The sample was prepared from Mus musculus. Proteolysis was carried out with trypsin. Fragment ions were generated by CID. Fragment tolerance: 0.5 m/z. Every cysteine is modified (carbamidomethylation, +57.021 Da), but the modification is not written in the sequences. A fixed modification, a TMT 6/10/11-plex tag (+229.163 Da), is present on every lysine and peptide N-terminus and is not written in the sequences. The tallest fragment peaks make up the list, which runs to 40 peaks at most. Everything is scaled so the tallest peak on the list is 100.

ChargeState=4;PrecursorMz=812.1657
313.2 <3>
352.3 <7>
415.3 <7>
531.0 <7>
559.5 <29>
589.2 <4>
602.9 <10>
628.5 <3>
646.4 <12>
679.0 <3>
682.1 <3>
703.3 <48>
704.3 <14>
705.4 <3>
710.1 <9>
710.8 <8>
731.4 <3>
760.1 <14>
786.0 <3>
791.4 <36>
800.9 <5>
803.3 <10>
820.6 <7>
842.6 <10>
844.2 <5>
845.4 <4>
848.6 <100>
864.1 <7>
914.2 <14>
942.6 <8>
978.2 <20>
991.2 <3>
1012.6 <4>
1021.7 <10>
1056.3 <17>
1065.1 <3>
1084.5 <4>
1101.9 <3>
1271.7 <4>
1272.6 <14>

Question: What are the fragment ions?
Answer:
- 352.3: y4(2+)
- 531.0: y5(2+)
- 559.5: y6(2+)
- 602.9: y7(2+)
- 646.4: y8(2+)
- 682.1: y9(2+)
- 703.3: y4
- 704.3: y4 M+1
- 710.8: y10(2+)
- 731.4: b4
- 820.6: y12(2+)
- 864.1: y13(2+)
- 914.2: b13(2+)
- 942.6: b14(2+)
- 978.2: b15(2+)
- 1012.6: b16-H2O(2+)
- 1021.7: b16(2+)
- 1056.3: b17-H2O(2+)
- 1065.1: b17(2+)
- 1272.6: b19(2+)

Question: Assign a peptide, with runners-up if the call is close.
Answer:
  INCNIFSYDYSGYGASSGKPTEK (99%)

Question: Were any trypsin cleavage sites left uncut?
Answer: Zero missed sites.

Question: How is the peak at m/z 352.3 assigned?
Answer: The annotation at m/z 352.3 is y4(2+), which stands for the last 4 residues (PTEK), charge 2+.